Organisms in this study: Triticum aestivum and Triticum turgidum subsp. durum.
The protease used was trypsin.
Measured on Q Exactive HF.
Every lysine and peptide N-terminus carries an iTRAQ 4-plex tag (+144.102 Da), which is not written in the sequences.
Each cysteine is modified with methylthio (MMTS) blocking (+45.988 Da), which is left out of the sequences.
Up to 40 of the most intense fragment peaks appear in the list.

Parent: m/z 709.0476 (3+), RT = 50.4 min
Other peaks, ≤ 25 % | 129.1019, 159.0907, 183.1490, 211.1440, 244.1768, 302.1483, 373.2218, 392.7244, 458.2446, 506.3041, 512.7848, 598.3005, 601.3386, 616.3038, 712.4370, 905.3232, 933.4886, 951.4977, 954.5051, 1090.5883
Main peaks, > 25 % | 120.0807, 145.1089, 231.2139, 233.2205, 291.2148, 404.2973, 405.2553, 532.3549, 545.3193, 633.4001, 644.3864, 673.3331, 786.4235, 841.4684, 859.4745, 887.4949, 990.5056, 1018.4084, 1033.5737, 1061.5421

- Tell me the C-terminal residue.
  Lysine, K.

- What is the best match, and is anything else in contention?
    GQQGTGLFGALGNM[+15.9949]TGAIK, 0.99

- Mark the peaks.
  * 120.0807 = immonium F
* 145.1089 = tag ion
* 291.2148 = y1
* 404.2973 = y2
* 458.2446 = b3
* 532.3549 = y4
* 598.3005 = b5-H2O
* 633.4001 = y5
* 673.3331 = b6
* 786.4235 = b7
* 887.4949 = y8-CH4SO
* 933.4886 = b8
* 951.4977 = y8
* 990.5056 = b9
* 1061.5421 = b10